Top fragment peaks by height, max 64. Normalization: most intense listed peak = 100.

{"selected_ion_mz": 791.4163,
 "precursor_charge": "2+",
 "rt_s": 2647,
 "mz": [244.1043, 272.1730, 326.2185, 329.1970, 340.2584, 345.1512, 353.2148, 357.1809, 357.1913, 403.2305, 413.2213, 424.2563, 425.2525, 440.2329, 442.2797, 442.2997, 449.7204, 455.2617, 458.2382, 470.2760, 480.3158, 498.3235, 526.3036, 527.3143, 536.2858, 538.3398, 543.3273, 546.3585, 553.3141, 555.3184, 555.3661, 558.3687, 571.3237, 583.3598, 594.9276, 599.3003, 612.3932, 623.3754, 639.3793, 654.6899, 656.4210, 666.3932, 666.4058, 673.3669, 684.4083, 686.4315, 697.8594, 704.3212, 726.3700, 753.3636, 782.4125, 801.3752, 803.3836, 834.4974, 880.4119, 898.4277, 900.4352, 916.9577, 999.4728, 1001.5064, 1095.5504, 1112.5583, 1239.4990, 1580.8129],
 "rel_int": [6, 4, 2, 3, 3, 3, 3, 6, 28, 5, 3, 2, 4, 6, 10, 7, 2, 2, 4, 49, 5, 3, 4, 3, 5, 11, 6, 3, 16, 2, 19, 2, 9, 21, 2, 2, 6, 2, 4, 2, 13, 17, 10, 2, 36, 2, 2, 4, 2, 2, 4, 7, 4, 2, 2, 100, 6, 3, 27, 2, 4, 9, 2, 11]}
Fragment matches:
329.1970,a3
357.1913,b3
403.2305,y3
442.2797,a4
449.7204,y8++
470.2760,b4
555.3661,a5
583.3598,b5
666.3932,b6-H2O
684.4083,b6
704.3212,y6
782.4125,prec-H2O++
801.3752,y7
880.4119,y8-H2O
898.4277,y8
999.4728,y9
1112.5583,y10
Leading candidate: LGWLLTPPGEDLDR, almost certain, 99%
Modifications: none
Molecular formula: C72H112N18O22
Monoisotopic mass: 1580.8199 Da
Share of listed intensity explained: 62%
Bond coverage: 7 of 13
Protein's organism: Caulobacter vibrioides
Observed mass: 1580.818 Da

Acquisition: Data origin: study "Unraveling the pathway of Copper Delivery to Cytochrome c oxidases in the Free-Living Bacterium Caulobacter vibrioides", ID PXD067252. The sample was taken from Caulobacter vibrioides NA1000. Sample conditions: strain: NA1000; material: whole cells. Digestion of the proteins employed trypsin. Data were collected on timsTOF Pro.